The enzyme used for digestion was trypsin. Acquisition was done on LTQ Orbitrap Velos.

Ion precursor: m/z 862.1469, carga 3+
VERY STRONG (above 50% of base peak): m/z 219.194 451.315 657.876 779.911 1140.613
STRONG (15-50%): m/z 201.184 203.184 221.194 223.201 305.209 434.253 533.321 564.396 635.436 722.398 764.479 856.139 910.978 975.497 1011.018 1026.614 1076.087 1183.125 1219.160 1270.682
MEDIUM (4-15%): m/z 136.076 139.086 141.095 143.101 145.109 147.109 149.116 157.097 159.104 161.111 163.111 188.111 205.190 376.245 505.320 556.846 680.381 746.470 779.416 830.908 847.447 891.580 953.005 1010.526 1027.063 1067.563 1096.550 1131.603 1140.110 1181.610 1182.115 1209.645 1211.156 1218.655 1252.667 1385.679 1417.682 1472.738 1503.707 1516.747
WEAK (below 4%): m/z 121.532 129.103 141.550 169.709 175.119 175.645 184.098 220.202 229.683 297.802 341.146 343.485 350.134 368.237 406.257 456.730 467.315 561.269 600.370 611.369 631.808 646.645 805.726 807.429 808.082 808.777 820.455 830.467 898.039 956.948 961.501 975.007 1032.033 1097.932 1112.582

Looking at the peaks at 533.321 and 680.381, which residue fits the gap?
The gap amounts to 147.060; the matching residue is phenylalanine (F) at residue mass 147.068.

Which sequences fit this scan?
(+304.21)-EVFK(+304.21)SDEDYVEALK(+304.21), probability 99%

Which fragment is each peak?
imm Y (136.076), intact tag (305.209), a1+ (406.257), b1+ (434.253), y1+ (451.315), a2+ (505.320), b2+ (533.321), b4++ (556.846), y2+ (564.396), b5++ (600.370), y3+ (635.436), b6++ (657.876), b3+ (680.381), b7++ (722.398), y4-H2O+ (746.470), y4+ (764.479), b8++ (779.911), prec-H2O+++ (856.139), b10++ (910.978), b11++ (975.497), b12++ (1011.018), y6+ (1026.614), b13++ (1067.563), y13++ (1076.087), y8-H2O+ (1252.667), y8+ (1270.682), y10+ (1472.738)

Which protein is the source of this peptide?
Ubiquitin-like domain-containing protein (PTTT1_LOCUS20195, A0A8J9TBQ2), residues 153 to 166.

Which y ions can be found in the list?
y1, y2, y3, y4, y6, y8, y10 and y13.

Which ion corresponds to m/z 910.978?
The peak at m/z 910.978 is assigned to b10++, which represents the first 10 residues (EVFKSDEDYV), charge 2+.